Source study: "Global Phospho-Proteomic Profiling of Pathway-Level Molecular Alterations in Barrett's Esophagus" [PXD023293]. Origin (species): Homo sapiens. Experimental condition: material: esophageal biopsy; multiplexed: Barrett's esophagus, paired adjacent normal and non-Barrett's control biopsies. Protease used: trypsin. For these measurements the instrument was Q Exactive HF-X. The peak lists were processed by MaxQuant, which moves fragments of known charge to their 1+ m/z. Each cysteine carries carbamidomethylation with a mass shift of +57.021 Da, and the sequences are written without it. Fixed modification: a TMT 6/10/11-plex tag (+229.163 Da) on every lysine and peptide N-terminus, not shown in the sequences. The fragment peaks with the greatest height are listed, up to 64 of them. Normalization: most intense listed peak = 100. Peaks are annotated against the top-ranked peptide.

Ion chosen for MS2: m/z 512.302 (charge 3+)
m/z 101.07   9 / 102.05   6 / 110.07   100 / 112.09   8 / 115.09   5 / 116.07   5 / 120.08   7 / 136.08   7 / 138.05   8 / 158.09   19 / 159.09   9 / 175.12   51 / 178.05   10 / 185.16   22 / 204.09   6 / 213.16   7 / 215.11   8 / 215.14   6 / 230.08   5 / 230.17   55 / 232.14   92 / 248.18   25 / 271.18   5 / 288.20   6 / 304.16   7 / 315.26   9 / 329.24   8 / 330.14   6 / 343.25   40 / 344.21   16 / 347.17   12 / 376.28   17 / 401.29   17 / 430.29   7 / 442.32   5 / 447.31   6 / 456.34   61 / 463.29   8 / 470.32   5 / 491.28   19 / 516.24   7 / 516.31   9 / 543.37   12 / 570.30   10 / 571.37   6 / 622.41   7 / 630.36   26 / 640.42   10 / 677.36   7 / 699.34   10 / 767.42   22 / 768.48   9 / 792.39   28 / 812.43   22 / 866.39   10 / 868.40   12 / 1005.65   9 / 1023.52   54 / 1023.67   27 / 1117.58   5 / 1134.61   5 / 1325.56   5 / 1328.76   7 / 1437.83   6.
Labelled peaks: y1+ +R (175.12), y2+ +I (288.20), y3+ +I (401.29), y4+ +D (516.31), y5+ +N (630.36), y6+ +H (767.42), b1+ +L (343.25), b2+ +L (456.34), b4+ +PS (640.42), b5+ +Q (768.48), b8+ +HND (1134.61), y1-NH3+ (158.09), y2-NH3+ (271.18), b4-H2O+ (622.41), b8-NH3+ (1117.58), a1+ (315.26), imm Q (101.07), imm H (110.07), imm R-NH3 (112.09), tag ion (230.17)
Ranking:
  LLPSQHNDIIR (firm)
Mods: only the fixed ones; Chemical formula: C65[13C]4H116N19[15N]O19; Cleavages seen: 9 of 10; Protein match: Neutral alpha-glucosidase AB (GANAB, Q14697); Position in protein: 688-698; Precursor neutral mass: 1533.884 Da; Cleavage: one end was not made by the enzyme; Order not shown by the fragments: P3-S4